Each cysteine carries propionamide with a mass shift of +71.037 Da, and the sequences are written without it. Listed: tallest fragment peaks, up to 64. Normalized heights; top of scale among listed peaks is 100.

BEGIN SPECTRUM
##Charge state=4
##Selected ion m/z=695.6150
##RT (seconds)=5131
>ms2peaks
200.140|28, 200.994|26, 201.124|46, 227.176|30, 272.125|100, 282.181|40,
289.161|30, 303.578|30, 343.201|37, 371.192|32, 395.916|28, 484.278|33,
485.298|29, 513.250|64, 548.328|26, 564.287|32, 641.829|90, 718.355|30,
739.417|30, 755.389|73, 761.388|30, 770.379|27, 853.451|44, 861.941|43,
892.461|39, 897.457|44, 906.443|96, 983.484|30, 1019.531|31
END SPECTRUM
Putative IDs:
#1 GVDVIIEM(+15.99)LANVNLSNDLNLLSHGGR	good, 90%
PTMs: oxidation on M8; Elemental formula: C118H199N35O40S; Explained intensity: 54%; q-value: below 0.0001; Measured neutral mass: 2778.431 Da; Order not shown by the fragments: G1-D3, I6-L9, N11-V12, N13-L14, S15-L18, S22-H23, G24-R26
Matched peaks: y(3) = 289.16; y(5) = 513.25; y(7) = 739.42; y(8) = 853.45; y(12)^2+ = 641.83; y(14)^2+ = 755.39; y(16)^2+ = 861.94; y(17)^2+ = 897.46; b(3) = 272.13; b(4) = 371.19; b(5) = 484.28; internal LS = 201.12; internal II = 227.18

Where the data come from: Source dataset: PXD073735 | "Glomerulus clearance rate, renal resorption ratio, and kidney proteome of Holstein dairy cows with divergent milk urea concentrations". Source species: Bos taurus. Recorded for this sample: strain: German Holstein; material: kidney cortex and medulla; medium: total mixed ration, 15% crude protein. The proteins were cleaved with trypsin. The instrument was Q Exactive HF.